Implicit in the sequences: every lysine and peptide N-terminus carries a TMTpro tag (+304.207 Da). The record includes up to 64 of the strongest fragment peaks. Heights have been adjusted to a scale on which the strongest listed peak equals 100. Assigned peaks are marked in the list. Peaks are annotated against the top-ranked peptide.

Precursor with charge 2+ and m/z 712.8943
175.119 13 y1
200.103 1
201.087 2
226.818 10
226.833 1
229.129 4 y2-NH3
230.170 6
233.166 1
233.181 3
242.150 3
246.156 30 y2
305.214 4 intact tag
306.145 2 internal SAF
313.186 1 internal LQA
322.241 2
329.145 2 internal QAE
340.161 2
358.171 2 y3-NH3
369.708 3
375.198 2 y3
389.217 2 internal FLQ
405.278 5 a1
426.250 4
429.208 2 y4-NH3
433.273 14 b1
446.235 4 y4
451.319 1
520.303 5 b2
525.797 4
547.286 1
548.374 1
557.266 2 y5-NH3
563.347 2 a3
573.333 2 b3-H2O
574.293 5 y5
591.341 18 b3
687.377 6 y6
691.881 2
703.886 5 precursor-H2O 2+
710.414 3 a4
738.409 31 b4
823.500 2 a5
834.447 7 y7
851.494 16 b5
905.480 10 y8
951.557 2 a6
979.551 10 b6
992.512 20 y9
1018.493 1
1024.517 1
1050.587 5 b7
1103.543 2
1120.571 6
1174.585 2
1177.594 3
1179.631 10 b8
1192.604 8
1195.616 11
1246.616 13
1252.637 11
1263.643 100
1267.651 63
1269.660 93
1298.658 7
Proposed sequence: QSAFLQAEAR
Confidence: almost certain, 99%
Alternative assignments: none close
Calculated mass: 1423.7744 Da
Cleavages seen: 9 of 9
Observed mass: 1423.774 Da
Order not fixed by the main ion series: none

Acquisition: The digesting enzyme was trypsin. Run on Orbitrap Fusion Lumos.